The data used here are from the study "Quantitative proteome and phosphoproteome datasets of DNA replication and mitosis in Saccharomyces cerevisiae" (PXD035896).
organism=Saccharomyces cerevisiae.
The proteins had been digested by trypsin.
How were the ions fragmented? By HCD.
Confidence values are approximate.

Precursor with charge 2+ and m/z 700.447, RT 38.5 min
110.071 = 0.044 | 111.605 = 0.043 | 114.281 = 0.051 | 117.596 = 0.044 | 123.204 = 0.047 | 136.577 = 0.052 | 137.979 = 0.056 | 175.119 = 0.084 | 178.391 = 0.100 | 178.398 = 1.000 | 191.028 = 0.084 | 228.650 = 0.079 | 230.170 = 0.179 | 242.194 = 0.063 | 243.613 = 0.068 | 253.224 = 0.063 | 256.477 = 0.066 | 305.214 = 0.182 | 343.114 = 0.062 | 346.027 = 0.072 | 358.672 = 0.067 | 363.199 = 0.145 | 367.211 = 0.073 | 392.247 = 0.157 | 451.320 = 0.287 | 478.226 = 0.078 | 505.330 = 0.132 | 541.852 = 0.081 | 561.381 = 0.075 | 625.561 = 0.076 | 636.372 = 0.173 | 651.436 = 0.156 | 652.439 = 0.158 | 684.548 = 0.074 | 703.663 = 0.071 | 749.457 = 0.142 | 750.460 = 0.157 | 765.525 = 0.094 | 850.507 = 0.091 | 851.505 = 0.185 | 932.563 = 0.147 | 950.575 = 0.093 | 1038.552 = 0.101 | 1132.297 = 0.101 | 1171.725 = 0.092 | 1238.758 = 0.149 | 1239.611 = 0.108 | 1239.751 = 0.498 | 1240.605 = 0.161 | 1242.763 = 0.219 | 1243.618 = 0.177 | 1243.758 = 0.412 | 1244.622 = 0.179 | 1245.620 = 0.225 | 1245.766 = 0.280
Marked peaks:
  305.214 cleaved tag
  392.247 b1
  451.320 y1
  505.330 b2
  636.372 b3
  651.436 y3
  749.457 b4
  850.507 b5
Candidates, best first: {"(+304.21)-SLMLTVK(+304.21)": "strong, 90%"}
Share of listed intensity explained: 17%
Bonds covered: 6 of 6
From protein: Oxysterol-binding protein homolog 4 (KES1, P35844)
Protein positions: 174-180
Organism: Saccharomyces cerevisiae
Precursor neutral mass: 1398.879 Da
Residues the ladder does not order: none